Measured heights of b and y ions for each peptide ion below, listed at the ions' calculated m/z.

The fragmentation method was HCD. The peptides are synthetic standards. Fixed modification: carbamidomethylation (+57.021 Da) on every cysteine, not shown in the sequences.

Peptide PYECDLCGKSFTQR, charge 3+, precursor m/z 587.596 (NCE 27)
175.119 / 4 = y1 | 261.123 / 21 = b2 | 303.178 / 1 = y2 | 319.666 / 1 = y5^2 | 383.714 / 2 = y6^2 | 390.166 / 9 = b3 |
404.225 / 5 = y3 | 412.225 / 5 = y7^2 | 492.240 / 9 = y8^2 | 548.782 / 23 = y9^2 | 550.197 / 2 = b4 | 551.294 / 8 = y4 |
605.747 / 2 = b10^2 | 606.296 / 7 = y10^2 | 638.326 / 26 = y5 | 665.224 / 15 = b5 | 679.281 / 1 = b11^2 | 686.311 / 39 = y11^2 |
750.832 / 100 = y12^2 | 766.421 / 3 = y6 | 778.308 / 4 = b6 | 793.834 / 1 = b13^2 | 823.442 / 13 = y7 | 832.364 / 88 = y13^2 |
938.338 / 1 = b7 | 983.473 / 7 = y8 | 995.360 / 1 = b8 | 1096.557 / 2 = y9 | 1123.455 / 1 = b9 | 1211.584 / 2 = y10 |
1371.614 / 1 = y11

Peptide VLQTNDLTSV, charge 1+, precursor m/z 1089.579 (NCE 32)
205.118 / 5 = y2 | 213.160 / 52 = b2 | 306.166 / 9 = y3 | 341.218 / 100 = b3 | 442.266 / 33 = b4 | 556.309 / 13 = b5 |
648.320 / 4 = y6 | 671.336 / 85 = b6 | 749.368 / 22 = y7 | 784.420 / 22 = b7 | 877.426 / 5 = y8 | 885.468 / 10 = b8 |
972.500 / 6 = b9

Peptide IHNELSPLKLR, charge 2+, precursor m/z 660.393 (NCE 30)
175.119 / 12 = y1 | 251.150 / 64 = b2 | 288.203 / 2 = y2 | 304.164 / 7 = b5^2 | 365.193 / 11 = b3 | 416.298 / 2 = y3 |
494.236 / 12 = b4 | 535.322 / 11 = y9^2 | 603.851 / 89 = y10^2 | 607.320 / 7 = b5 | 626.435 / 16 = y5 | 713.467 / 25 = y6 |
826.551 / 19 = y7 | 955.594 / 22 = y8 | 1069.636 / 100 = y9

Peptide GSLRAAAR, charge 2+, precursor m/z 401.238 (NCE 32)
175.119 / 100 = y1 | 246.156 / 10 = y2 | 258.145 / 5 = b3 | 278.664 / 4 = b6^2 | 372.727 / 4 = y7^2 | 388.230 / 3 = y4 |
544.331 / 5 = y5 | 556.320 / 18 = b6 | 627.357 / 28 = b7

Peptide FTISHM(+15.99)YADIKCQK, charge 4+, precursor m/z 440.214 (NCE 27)
147.113 / 7 = y1 | 249.123 / 14 = b2 | 282.152 / 5 = y4^2 | 338.694 / 100 = y5^2 | 396.208 / 1 = y6^2 | 431.726 / 2 = y7^2 |
435.202 / 23 = y3 | 437.206 / 10 = y10^3 | 466.216 / 23 = y11^3 | 503.911 / 35 = y12^3 | 513.258 / 4 = y8^2 | 537.594 / 36 = y13^3 |
563.297 / 21 = y4 | 586.776 / 6 = y9^2 | 655.305 / 10 = y10^2 | 676.381 / 6 = y5 | 698.821 / 44 = y11^2 | 733.334 / 2 = b6 |
742.339 / 1 = b12^2 | 791.408 / 5 = y6 | 862.445 / 2 = y7 | 1025.508 / 2 = y8 | 1172.544 / 1 = y9

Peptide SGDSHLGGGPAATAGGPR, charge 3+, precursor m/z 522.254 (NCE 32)
145.061 / 4 = b2 | 175.119 / 6 = y1 | 229.130 / 3 = y5^2 | 260.088 / 3 = b3 | 272.172 / 3 = y2 | 279.653 / 8 = y6^2 |
329.193 / 11 = y3 | 384.667 / 4 = b9^2 | 386.215 / 100 = y4 | 399.217 / 9 = y9^2 | 433.194 / 34 = b10^2 | 457.252 / 80 = y5 |
468.712 / 30 = b11^2 | 484.179 / 10 = b5 | 504.231 / 12 = b12^2 | 554.755 / 6 = b13^2 | 558.299 / 82 = y6 | 597.263 / 16 = b6 |
629.337 / 55 = y7 | 654.284 / 4 = b7 | 700.374 / 23 = y8 | 710.850 / 3 = y16^2 | 711.306 / 6 = b8 | 768.327 / 83 = b9 |
936.417 / 36 = b11 | 1007.454 / 16 = b12

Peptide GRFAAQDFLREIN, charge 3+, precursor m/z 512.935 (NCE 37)
133.061 / 100 = y1 | 214.130 / 5 = b2 | 361.198 / 4 = b3 | 432.235 / 19 = b4 | 503.272 / 24 = b5 | 531.289 / 9 = y4 |
581.809 / 24 = b10^2 | 644.373 / 21 = y5 | 646.331 / 23 = b11^2 | 746.358 / 35 = b7 | 791.441 / 11 = y6 | 906.468 / 13 = y7

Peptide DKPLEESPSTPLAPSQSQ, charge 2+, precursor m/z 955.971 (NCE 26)
147.076 / 3 = y1 | 234.108 / 9 = y2 | 244.129 / 3 = b2 | 341.182 / 1 = b3 | 362.167 / 4 = y3 | 449.199 / 2 = y4 |
454.266 / 1 = b4 | 546.252 / 100 = y5 | 583.309 / 2 = b5 | 591.288 / 1 = b11^2 | 617.289 / 20 = y6 | 647.830 / 1 = b12^2 |
683.348 / 2 = b13^2 | 712.351 / 5 = b6 | 730.373 / 1 = y7 | 731.875 / 1 = b14^2 | 775.391 / 1 = b15^2 | 799.383 / 8 = b7 |
827.426 / 23 = y8 | 839.420 / 1 = b16^2 | 882.936 / 2 = b17^2 | 896.436 / 1 = b8 | 898.457 / 1 = y17^2 | 928.473 / 2 = y9 |
983.468 / 2 = b9 | 1015.505 / 1 = y10 | 1084.516 / 15 = b10 | 1112.558 / 4 = y11 | 1181.568 / 1 = b11 | 1199.590 / 1 = y12 |
1294.652 / 7 = b12 | 1365.690 / 16 = b13

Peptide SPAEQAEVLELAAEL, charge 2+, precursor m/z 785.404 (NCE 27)
132.102 / 23 = y1 | 185.092 / 5 = b2 | 256.129 / 4 = b3 | 261.145 / 18 = y2 | 332.182 / 13 = y3 | 403.219 / 8 = y4 |
513.230 / 6 = b5 | 516.303 / 6 = y5 | 645.345 / 4 = y6 | 713.310 / 13 = b7 | 812.378 / 39 = b8 | 925.463 / 28 = b9 |
1054.505 / 100 = b10 | 1167.589 / 17 = b11 | 1238.626 / 13 = b12 | 1309.663 / 6 = b13